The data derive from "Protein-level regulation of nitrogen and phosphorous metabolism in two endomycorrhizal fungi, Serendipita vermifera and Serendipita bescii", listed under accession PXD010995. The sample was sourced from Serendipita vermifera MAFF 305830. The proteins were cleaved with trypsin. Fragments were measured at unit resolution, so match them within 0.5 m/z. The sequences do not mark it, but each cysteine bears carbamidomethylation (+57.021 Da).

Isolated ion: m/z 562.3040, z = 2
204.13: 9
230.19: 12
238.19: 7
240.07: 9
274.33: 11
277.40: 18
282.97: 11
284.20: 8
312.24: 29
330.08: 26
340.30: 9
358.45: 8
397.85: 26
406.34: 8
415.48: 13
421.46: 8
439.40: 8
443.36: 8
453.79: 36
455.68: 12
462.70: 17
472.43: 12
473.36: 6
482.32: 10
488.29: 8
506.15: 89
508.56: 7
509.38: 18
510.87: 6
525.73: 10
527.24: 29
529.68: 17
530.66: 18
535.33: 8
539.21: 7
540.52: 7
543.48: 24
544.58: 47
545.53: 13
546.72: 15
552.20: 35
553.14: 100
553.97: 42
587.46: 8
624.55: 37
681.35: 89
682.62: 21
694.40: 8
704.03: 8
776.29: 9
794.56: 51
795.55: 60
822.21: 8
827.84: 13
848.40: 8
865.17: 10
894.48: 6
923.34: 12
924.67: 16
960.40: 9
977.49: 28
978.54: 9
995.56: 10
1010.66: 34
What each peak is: 312.24 b3-H2O, 330.08 b3, 397.85 y7²⁺, 439.40 y3, 443.36 b4, 482.32 b5-H2O, 506.15 y9²⁺, 539.21 b6-H2O, 553.14 precursor-H2O²⁺, 624.55 y5, 681.35 y6, 794.56 y7, 848.40 b8, 923.34 y8, 977.49 b9, 978.54 b9+i, 1010.66 y9
Leading candidate: ISELGGKYEK
How sure: high
Modified residues: none; Precursor error: +1.2 ppm; Explained intensity: 45%; Residues whose order the peaks leave open: G6-K7